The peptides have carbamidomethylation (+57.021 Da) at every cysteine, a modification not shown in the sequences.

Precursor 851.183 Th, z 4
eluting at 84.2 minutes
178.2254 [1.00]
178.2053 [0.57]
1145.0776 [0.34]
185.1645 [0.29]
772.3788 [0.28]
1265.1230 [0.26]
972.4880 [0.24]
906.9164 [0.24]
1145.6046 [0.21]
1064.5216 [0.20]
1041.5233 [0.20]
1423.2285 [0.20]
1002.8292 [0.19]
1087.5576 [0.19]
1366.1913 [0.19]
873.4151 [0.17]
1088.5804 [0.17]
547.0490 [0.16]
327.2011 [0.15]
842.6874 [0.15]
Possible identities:
#1 LVNACLAEELPHIHAFEQK[GG]TLTPDQWAR 0.60
Fragment ions:
* 772.3788 = y6
* 873.4151 = y7
* 1087.5576 = y9
* 1145.0776 = y18^2+
* 1366.1913 = y22^2+
* 327.2011 = b3
* 185.1645 = a2

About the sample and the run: Taxon: Homo sapiens. The sample: strain: HEK293T; material: cells; extract: K-ε-GG ubiquitin remnant peptide enrichment. Protease: trypsin. Note that the data were acquired on Orbitrap Fusion Lumos with HCD fragmentation.